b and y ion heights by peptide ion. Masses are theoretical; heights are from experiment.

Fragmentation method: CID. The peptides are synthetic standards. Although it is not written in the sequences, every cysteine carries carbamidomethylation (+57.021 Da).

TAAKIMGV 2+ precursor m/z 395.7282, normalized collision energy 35
118.086 1 y1
173.092 37 b2
175.108 6 y2
244.129 3 b3
274.167 2 y5++
306.148 3 y3
309.686 3 y6++
337.189 4 b7++
345.204 3 y7++
372.224 6 b4
485.308 4 b5
547.327 7 y5
616.349 12 b6
618.364 100 y6
673.370 7 b7
689.401 4 y7

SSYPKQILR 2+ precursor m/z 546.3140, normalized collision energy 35
175.071 5 b2
288.203 3 y2
329.224 10 y5++
338.135 2 b3
377.750 67 y6++
401.287 8 y3
402.716 2 b7++
459.282 63 y7++
502.798 8 y8++
529.346 33 y4
657.441 12 y5
691.341 2 b6
754.493 100 y6
804.425 2 b7
917.557 8 y7

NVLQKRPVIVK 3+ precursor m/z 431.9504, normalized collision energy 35
147.113 2 y1
214.119 2 b2
246.181 2 y2
278.197 1 y5++
292.182 1 b5++
356.247 8 y6++
359.265 1 y3
370.232 5 b6++
418.759 1 b7++
420.295 39 y7++
458.334 10 y4
468.293 3 b8++
484.324 1 y8++
524.835 7 b9++
540.866 100 y9++
555.386 8 y5
574.369 45 b10++
583.356 7 b5
590.400 31 y10++
836.510 1 b7
935.578 2 b8

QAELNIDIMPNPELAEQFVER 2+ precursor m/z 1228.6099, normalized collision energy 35
550.298 3 y4
669.357 3 b6
678.357 5 y5
784.384 7 b7
807.400 9 y6
878.437 12 y7
897.468 12 b8
991.521 7 y8
1028.508 19 b9
1064.541 3 y18++
1120.563 2 y9
1217.616 14 y10
1331.659 3 y11
1428.712 100 y12
1559.752 36 y13
1578.783 2 b14
1672.836 7 y14
1787.863 9 y15

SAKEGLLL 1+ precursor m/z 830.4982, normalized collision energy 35
287.171 2 b3
416.214 9 b4
473.235 4 b5
544.334 3 y5
586.320 43 b6
672.429 20 y6
699.404 100 b7

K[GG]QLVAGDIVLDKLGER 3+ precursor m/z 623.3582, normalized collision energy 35
301.685 6 y5++
359.198 2 y6++
361.183 9 y3
371.204 7 b2
413.725 1 b7++
415.740 7 y7++
465.274 6 y8++
470.267 4 b8++
474.267 13 y4
484.288 10 b3
519.801 2 b9++
521.816 19 y9++
579.330 4 y10++
583.356 8 b4
602.362 10 y5
607.841 8 y11++
643.359 28 y12++
654.393 3 b5
692.893 43 y13++
697.904 1 b12++
717.389 15 y6
749.435 100 y14++
754.446 4 b13++
813.465 6 y15++
826.442 13 b7
830.473 19 y7
847.478 2 b15++
929.541 7 y8
939.526 8 b8
1038.594 4 b9
1042.625 1 y9
1151.678 1 b10
1266.705 3 b11
1285.711 1 y12

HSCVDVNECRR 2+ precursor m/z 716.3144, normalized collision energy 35
225.098 6 b2
331.220 2 y2
385.129 2 b3
417.206 5 y6++
474.719 5 y7++
484.197 6 b4
491.251 14 y3
524.254 3 y8++
599.224 100 b5
604.269 19 y9++
620.293 2 y4
629.259 11 b10++
647.785 14 y10++
698.293 33 b6
734.336 5 y5
812.336 3 b7
833.405 81 y6
941.378 19 b8
948.432 3 y7
1101.409 2 b9
1257.510 19 b10

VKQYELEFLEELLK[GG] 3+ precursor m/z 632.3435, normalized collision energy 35
228.171 2 b2
244.166 2 y3++
260.150 3 b4++
261.156 54 y1
356.229 6 b3
373.208 3 y5++
374.240 39 y2
429.750 3 y6++
445.735 5 b7++
487.324 10 y3
503.284 10 y7++
519.293 12 b4
567.806 6 y8++
575.811 19 b9++
616.366 13 y4
624.348 8 y9++
640.332 3 b10++
648.335 4 b5
688.869 1 y10++
704.853 24 b11++
745.409 24 y5
761.395 1 b12++
761.419 100 b6
770.401 1 y11++
817.937 69 b13++
834.430 4 y12++
858.493 7 y6
890.462 8 b7
898.477 2 y13++
1005.562 4 y7
1037.530 5 b8
1134.604 1 y8
1150.614 2 b9
1279.657 1 b10

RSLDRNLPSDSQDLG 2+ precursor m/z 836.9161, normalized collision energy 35
472.251 18 b4
520.286 1 b9++
577.799 100 b10++
621.315 1 b11++
628.353 1 b5
685.345 2 b12++
742.858 90 b13++
799.400 4 b14++
818.353 5 y8
855.480 2 b7
1154.591 2 b10
1201.581 17 y11

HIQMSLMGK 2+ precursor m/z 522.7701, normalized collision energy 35
204.134 8 y2
251.150 41 b2
335.175 9 y3
379.209 2 b3
448.259 4 y4
454.241 4 y8++
510.249 5 b4
535.291 8 y5
597.281 2 b5
666.331 17 y6
710.365 11 b6
794.390 100 y7
841.406 18 b7
898.427 9 b8
907.474 32 y8

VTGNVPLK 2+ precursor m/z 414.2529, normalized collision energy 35
147.113 3 y1
201.123 32 b2
314.195 2 y6++
357.250 20 y3
364.719 4 y7++
372.188 2 b4
456.318 3 y4
471.256 6 b5
570.361 2 y5
627.382 100 y6
681.393 3 b7
728.430 27 y7

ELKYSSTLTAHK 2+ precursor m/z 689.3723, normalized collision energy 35
284.172 12 y2
355.209 6 y3
371.229 12 b3
456.257 19 y4
504.261 6 y9++
534.292 25 b4
568.309 44 y10++
569.341 38 y5
616.320 31 b11++
621.324 12 b5
624.851 100 y11++
670.388 19 y6
757.420 19 y7
844.452 69 y8
1007.516 75 y9
1094.573 6 b10
1231.632 12 b11
1248.695 12 y11

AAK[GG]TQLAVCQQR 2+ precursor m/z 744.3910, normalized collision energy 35
303.178 7 y2
385.219 27 b3
399.727 1 b7++
431.236 16 y3
437.732 2 y7++
486.267 21 b4
529.277 5 b9++
552.285 2 y9++
591.267 100 y4
593.306 8 b10++
614.326 19 b5
657.335 4 b11++
673.354 52 y10++
690.335 57 y5
708.872 14 y11++
727.410 93 b6
761.372 74 y6
798.447 26 b7
874.456 41 y7
897.515 63 b8
1002.515 29 y8
1057.546 16 b9
1103.563 56 y9
1185.604 8 b10
1313.663 15 b11